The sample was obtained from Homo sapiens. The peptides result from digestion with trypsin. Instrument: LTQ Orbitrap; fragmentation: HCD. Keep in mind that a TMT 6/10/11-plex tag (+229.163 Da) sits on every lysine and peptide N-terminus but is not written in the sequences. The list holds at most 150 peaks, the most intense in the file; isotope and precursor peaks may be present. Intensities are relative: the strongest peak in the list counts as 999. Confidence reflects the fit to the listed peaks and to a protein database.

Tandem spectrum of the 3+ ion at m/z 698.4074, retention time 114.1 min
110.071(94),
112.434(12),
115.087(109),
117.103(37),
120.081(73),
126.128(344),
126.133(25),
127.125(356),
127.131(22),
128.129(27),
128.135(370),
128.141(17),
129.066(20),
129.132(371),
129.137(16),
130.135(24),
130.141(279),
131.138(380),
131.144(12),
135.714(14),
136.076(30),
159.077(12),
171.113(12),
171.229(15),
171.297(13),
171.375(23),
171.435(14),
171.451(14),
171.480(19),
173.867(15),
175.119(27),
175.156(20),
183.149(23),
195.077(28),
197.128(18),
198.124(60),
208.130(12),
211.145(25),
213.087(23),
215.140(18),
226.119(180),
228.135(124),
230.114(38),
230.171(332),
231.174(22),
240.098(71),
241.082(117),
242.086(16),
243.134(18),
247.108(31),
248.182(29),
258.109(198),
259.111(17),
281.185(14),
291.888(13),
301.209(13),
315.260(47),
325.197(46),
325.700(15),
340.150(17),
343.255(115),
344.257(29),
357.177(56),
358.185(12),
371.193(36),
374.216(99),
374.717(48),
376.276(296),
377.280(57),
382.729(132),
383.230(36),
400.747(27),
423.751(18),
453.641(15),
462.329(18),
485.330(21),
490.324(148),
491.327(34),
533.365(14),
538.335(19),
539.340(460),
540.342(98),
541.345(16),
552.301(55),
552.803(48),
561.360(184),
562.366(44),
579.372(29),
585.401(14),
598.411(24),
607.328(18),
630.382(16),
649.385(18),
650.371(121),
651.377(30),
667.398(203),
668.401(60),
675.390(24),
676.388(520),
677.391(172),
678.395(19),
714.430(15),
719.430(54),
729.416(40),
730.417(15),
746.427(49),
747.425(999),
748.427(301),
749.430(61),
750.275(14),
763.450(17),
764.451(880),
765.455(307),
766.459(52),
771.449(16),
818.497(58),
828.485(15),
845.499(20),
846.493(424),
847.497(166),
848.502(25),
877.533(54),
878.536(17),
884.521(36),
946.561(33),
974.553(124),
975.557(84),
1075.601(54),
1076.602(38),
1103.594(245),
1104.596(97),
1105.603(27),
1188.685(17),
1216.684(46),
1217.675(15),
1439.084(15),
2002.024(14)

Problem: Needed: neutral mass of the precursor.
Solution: In daltons, 2092.200, from (m/z − 1.00728) × 3.

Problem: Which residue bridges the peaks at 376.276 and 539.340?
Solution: The spacing comes out at 163.064. That corresponds to tyrosine (Y), residue mass 163.063.

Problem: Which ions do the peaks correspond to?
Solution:
* 376.276 = y1 +K
* 539.340 = y2 +Y
* 667.398 = y3 +Q
* 764.451 = y4 +P
* 382.729 = y4^2+
* 877.533 = y5 +L
* 343.255 = b1 +L
* 490.324 = b2 +F
* 561.360 = b3 +A
* 676.388 = b4 +D
* 747.425 = b5 +A
* 846.493 = b6 +V
* 974.553 = b7 +Q
* 1103.594 = b8 +E
* 1216.684 = b9 +L
* 649.385 = y3-H2O
* 650.371 = y3-NH3
* 374.216 = y4-NH3^2+
* 729.416 = b5-H2O
* 828.485 = b6-H2O
* 315.260 = a1
* 462.329 = a2
* 533.365 = a3
* 719.430 = a5
* 818.497 = a6
* 946.561 = a7
* 1075.601 = a8
* 1188.685 = a9
* 171.113 = internal-AV
* 183.149 = internal-LP-CO
* 198.124 = internal-PQ-CO
* 211.145 = internal-LP
* 215.140 = internal-EL-CO
* 226.119 = internal-PQ
* 228.135 = internal-VQ
* 230.114 = internal-QE-CO
* 240.098 = internal-QE-H2O
* 243.134 = internal-EL
* 258.109 = internal-QE
* 357.177 = internal-VQE
* 371.193 = internal-QEL
* 120.081 = imm F
* 136.076 = imm Y
* 230.171 = cleaved tag
* 126.128 = reporter ion
* 126.133 = reporter ion
* 127.125 = reporter ion
* 127.131 = reporter ion
* 128.129 = reporter ion
* 128.135 = reporter ion
* 128.141 = reporter ion
* 129.132 = reporter ion
* 129.137 = reporter ion
* 130.135 = reporter ion
* 130.141 = reporter ion
* 131.138 = reporter ion
* 131.144 = reporter ion
* 231.174 = cleaved tag M+1
* 259.111 = internal-QE M+1
* 344.257 = b1 M+1
* 374.717 = y4-NH3^2+ M+1
* 377.280 = y1 M+1
* 383.230 = y4^2+ M+1
* 491.327 = b2 M+1
* 540.342 = y2 M+1
* 541.345 = y2 M+2
* 562.366 = b3 M+1
* 651.377 = y3-NH3 M+1
* 668.401 = y3 M+1
* 677.391 = b4 M+1
* 678.395 = b4 M+2
* 730.417 = b5-H2O M+1
* 748.427 = b5 M+1
* 749.430 = b5 M+2
* 765.455 = y4 M+1
* 766.459 = y4 M+2
* 847.497 = b6 M+1
* 848.502 = b6 M+2
* 878.536 = y5 M+1
* 975.557 = b7 M+1
* 1076.602 = a8 M+1
* 1104.596 = b8 M+1
* 1105.603 = b8 M+2

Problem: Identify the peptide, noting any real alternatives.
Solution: LFADAVQELLPQYK 99%